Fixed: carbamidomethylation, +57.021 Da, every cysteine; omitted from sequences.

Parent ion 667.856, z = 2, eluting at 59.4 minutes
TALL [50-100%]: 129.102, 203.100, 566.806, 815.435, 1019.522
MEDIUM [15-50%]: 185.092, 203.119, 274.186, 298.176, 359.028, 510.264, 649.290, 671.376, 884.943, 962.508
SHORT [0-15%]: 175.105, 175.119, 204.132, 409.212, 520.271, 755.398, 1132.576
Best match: TTIGFGSPNKQGK
Certainty: high
Next best: none
Modifications: none; Elemental formula: C58H95N17O19; Theoretical neutral mass: 1333.6990 Da; Intensity explained: 74%; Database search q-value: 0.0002; Protein: Transketolase (tktA, Q88D62); Organism: Pseudomonas putida; Precursor neutral mass: 1333.697 Da; Residues whose order the peaks leave open: G6-S7, P8-Q11, G12-K13
Explained peaks: 204.132 [y2], 671.376 [y6], 815.435 [y8], 962.508 [y9], 1019.522 [y10], 510.264 [y10++], 566.806 [y11++], 203.100 [b2], 520.271 [b5], 129.102 [y1-H2O], 185.092 [b2-H2O], 298.176 [b3-H2O], 175.105 [a2]

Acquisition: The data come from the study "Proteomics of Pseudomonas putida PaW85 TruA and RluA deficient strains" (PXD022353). The material is from Pseudomonas putida KT2440. Sample conditions: strain: PaW85 (KT2440 isogenic); material: whole cells; genotype: rluA deletion; medium: M9 glucose + casamino acids; time: mid-log phase. The protein sample was treated with trypsin for digestion. Run on LTQ Orbitrap XL.